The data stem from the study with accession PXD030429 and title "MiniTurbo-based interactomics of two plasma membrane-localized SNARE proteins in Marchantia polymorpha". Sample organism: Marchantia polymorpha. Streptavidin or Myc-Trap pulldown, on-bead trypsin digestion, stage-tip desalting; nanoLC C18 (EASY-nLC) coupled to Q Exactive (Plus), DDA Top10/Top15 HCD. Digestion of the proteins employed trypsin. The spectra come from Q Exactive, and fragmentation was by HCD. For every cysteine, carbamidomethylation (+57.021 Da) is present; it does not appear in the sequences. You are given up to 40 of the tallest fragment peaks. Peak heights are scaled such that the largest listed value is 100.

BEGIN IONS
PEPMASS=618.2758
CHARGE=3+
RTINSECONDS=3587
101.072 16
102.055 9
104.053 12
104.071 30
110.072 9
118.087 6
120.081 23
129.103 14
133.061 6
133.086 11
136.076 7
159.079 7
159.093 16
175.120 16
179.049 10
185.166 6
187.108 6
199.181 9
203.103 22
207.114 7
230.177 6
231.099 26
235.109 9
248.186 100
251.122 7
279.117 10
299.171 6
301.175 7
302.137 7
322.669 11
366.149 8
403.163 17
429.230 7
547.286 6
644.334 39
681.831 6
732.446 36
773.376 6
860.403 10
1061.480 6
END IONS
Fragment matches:
mz,ion
175.12,y1 +R
547.29,y3 +WW
644.33,y4 +P
322.67,y4++
773.38,y5 +E
860.40,y6 +S
1061.48,y9 +GGS
231.10,b2 +TE
302.14,b3 +A
203.10,a2
102.06,immonium E
159.09,immonium W
Putative peptide: TEAASSSGTGGSSEPWWR, probability 0.90
Modifications: none
Elemental formula: C78H113N23O30
Share of listed intensity explained: 31%
Bond coverage: 8 of 17
Order not shown by the fragments: T1-E2, A4-T9, G10-S12